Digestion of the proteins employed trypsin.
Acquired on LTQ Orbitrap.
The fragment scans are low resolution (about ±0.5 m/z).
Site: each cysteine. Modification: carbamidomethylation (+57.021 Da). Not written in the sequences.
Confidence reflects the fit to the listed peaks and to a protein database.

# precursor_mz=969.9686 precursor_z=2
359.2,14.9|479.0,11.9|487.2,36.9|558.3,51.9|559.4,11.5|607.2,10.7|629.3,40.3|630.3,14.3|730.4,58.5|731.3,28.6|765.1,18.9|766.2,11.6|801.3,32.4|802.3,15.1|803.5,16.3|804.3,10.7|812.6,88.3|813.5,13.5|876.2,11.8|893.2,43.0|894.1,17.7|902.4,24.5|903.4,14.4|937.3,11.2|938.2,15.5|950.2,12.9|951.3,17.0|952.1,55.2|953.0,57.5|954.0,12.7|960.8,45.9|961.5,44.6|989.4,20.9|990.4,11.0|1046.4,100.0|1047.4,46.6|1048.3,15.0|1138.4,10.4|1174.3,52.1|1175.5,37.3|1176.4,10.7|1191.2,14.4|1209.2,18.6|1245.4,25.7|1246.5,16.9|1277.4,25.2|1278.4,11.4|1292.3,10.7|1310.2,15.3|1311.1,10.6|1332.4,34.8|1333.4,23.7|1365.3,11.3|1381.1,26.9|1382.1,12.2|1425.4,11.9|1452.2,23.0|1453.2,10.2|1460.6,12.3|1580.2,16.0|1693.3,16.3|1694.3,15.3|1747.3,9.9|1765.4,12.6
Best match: WEYQSAQGSTATAAQIAR (almost certain, 99%)
Molecular formula: C83H127N25O29
Error: -0.3 ppm
Bond coverage: 14 of 17
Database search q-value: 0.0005
Observed mass: 1937.923 Da
Peak identities:
359.2,14.9 <y3+>|479.0,11.9 <b3+>|487.2,36.9 <y4+>|558.3,51.9 <y5+>|559.4,11.5 <y5+ isotope>|607.2,10.7 <b4+>|629.3,40.3 <y6+>|630.3,14.3 <y6+ isotope>|730.4,58.5 <y7+>|731.3,28.6 <y7+ isotope>|765.1,18.9 <b6+>|766.2,11.6 <b6+ isotope>|801.3,32.4 <y8+>|802.3,15.1 <y8+ isotope>|803.5,16.3 <none>|804.3,10.7 <none>|812.6,88.3 <y16++>|813.5,13.5 <none>|876.2,11.8 <b7-NH3+>|893.2,43.0 <b7+>|894.1,17.7 <b7+ isotope>|902.4,24.5 <y9+>|903.4,14.4 <y9+ isotope>|937.3,11.2 <none>|938.2,15.5 <none>|950.2,12.9 <b8+>|951.3,17.0 <none>|952.1,55.2 <none>|953.0,57.5 <none>|954.0,12.7 <none>|960.8,45.9 <precursor-H2O++>|961.5,44.6 <none>|989.4,20.9 <y10+>|990.4,11.0 <y10+ isotope>|1046.4,100.0 <y11+>|1047.4,46.6 <y11+ isotope>|1048.3,15.0 <none>|1138.4,10.4 <b10+>|1174.3,52.1 <y12+>|1175.5,37.3 <y12+ isotope>|1176.4,10.7 <none>|1191.2,14.4 <b11-H2O+>|1209.2,18.6 <b11+>|1245.4,25.7 <y13+>|1246.5,16.9 <y13+ isotope>|1277.4,25.2 <none>|1278.4,11.4 <none>|1292.3,10.7 <b12-H2O+>|1310.2,15.3 <none>|1311.1,10.6 <none>|1332.4,34.8 <y14+>|1333.4,23.7 <y14+ isotope>|1365.3,11.3 <none>|1381.1,26.9 <none>|1382.1,12.2 <none>|1425.4,11.9 <none>|1452.2,23.0 <none>|1453.2,10.2 <none>|1460.6,12.3 <y15+>|1580.2,16.0 <none>|1693.3,16.3 <none>|1694.3,15.3 <none>|1747.3,9.9 <none>|1765.4,12.6 <none>